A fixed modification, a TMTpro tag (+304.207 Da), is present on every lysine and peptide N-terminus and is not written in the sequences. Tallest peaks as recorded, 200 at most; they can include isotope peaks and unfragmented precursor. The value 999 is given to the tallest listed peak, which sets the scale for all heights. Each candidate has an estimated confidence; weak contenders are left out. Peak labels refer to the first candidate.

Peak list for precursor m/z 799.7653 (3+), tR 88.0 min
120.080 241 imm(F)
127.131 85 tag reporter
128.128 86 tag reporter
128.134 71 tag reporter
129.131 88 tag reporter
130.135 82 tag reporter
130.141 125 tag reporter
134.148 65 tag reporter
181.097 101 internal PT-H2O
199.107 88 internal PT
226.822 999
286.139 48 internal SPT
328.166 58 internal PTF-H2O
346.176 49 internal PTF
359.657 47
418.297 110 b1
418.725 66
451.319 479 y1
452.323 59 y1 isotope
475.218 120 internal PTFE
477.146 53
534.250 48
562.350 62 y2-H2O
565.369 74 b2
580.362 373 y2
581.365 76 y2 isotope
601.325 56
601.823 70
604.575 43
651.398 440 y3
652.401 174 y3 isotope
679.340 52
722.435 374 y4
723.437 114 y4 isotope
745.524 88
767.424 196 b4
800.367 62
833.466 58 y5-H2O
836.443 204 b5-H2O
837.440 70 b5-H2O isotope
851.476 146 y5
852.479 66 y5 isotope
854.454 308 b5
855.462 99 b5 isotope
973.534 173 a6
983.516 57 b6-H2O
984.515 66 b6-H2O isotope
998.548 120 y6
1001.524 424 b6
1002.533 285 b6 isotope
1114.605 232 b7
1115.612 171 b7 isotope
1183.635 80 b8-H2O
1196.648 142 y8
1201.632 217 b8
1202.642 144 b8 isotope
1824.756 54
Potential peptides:
#1 LFSDSFISPTFEAAEK	0.99
PTMs: only the fixed ones
Elemental formula: C99[13C]14H171N19[15N]4O33
Monoisotopic mass: 2396.2761 Da
Mass error: -0.8 ppm
Share of listed intensity explained: 81%
Cleavages seen: 13 of 15
Protein: Porin (Bd2365, Q6MKM3)
Protein's organism: Bdellovibrio bacteriovorus
Measured neutral mass: 2396.274 Da
Residues the ladder does not order: S3-D4, P9-T10

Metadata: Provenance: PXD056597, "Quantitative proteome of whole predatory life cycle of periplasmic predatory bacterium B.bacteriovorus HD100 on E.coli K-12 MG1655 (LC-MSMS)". The sample is from Bdellovibrio bacteriovorus HD100. Proteins were cut into peptides with trypsin. For these measurements the instrument was Orbitrap Fusion Lumos.